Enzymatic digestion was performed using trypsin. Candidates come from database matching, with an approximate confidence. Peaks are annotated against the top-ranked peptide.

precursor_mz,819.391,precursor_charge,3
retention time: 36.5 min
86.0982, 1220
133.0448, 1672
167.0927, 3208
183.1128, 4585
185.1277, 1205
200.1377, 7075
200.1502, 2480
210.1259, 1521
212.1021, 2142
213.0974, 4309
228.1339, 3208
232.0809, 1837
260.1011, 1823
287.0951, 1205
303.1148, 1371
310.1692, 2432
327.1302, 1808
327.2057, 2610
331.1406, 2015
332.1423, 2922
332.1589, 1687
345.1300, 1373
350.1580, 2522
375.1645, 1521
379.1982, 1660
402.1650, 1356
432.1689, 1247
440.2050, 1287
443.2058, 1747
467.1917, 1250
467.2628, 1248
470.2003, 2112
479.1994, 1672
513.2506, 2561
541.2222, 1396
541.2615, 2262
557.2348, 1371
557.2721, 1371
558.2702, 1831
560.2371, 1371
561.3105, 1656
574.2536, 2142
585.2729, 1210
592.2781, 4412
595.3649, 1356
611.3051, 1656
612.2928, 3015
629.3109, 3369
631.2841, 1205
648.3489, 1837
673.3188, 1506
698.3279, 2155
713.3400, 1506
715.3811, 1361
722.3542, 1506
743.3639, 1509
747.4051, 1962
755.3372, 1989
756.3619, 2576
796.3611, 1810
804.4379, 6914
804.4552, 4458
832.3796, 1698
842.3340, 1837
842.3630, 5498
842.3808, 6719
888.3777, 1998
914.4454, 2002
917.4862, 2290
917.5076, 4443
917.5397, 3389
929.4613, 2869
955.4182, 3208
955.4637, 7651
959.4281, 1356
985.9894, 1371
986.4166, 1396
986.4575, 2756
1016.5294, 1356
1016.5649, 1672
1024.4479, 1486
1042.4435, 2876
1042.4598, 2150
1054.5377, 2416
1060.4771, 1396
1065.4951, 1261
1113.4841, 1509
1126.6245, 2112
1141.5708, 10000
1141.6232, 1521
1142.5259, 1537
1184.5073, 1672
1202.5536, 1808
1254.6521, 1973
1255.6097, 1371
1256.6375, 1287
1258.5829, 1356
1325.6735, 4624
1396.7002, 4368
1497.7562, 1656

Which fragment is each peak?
[(213.0974, "y1"), (350.1580, "y2"), (479.1994, "y3"), (592.2781, "y4"), (755.3372, "y5"), (842.3808, "y6"), (955.4637, "y7"), (1054.5377, "y8"), (1141.5708, "y9"), (1254.6521, "y10"), (1325.6735, "y11"), (1396.7002, "y12"), (1497.7562, "y13"), (914.4454, "y17^2"), (1065.4951, "y20^2"), (228.1339, "b2"), (327.2057, "b3"), (558.2702, "b5"), (629.3109, "b6"), (888.3777, "b9"), (959.4281, "b10"), (1060.4771, "b11"), (1202.5536, "b13"), (210.1259, "b2-H2O"), (470.2003, "b4-NH3"), (611.3051, "b6-H2O"), (612.2928, "b6-NH3"), (698.3279, "b7-H2O"), (1042.4598, "b11-H2O"), (1113.4841, "b12-H2O"), (200.1377, "a2"), (185.1277, "int AL"), (303.1148, "int C[+57.0215]AA"), (331.1406, "int VC[+57.0215]A"), (86.0982, "imm(L/I)")]

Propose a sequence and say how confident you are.
QVVC[+57.0215]AASDGATAALSVISYLEHH[+57.0215]
Confidence: high, 85%

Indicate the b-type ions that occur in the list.
b2, b3, b5, b6, b9, b10, b11 and b13.

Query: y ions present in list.
y1, y2, y3, y4, y5, y6, y7, y8, y9, y10, y11, y12, y13, y17 and y20.